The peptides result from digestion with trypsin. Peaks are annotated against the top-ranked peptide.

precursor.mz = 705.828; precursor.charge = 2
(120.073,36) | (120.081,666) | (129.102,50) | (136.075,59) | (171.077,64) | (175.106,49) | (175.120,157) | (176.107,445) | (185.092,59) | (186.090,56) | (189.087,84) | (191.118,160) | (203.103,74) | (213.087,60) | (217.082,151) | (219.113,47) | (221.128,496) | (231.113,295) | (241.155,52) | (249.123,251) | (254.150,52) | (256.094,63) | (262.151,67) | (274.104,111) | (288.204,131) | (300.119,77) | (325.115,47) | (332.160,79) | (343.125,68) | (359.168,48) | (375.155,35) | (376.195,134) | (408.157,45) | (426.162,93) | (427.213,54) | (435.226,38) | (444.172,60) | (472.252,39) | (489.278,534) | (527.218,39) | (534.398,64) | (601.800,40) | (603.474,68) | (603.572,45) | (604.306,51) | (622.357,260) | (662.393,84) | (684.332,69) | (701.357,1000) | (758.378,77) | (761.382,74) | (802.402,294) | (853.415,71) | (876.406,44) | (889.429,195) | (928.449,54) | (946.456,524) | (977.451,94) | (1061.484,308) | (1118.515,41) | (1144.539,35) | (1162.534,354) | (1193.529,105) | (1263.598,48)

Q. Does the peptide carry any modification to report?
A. No, none.

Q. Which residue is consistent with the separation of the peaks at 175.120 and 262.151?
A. The distance between the peaks is 87.031, which fits the residue mass of serine (S), 87.032.

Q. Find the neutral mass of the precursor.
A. 1409.641 Da, i.e. (m/z − 1.00728) × 2.

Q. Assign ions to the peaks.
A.
y1 175.120
y2 262.151
y3 376.195
y4 489.278
y5 604.306
y6 701.357
y7 802.402
y8 889.429
y9 946.456
y10 1061.484
y11 1162.534
b2 249.123
y3-NH3 359.168
y4-NH3 472.252
y6-NH3 684.332
y9-H2O 928.449
b2-H2O 231.113
b3-H2O 332.160
a2 221.128
int ST-H2O 171.077
int TT-CO 175.106
int PD-CO 185.092
int ST 189.087
int TT 203.103
int PD 213.087
int TD 217.082
int TDG-H2O 256.094
int TDG 274.104
imm(F) 120.081

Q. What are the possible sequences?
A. FTTDGSTPDINSR
Probability correct: 99%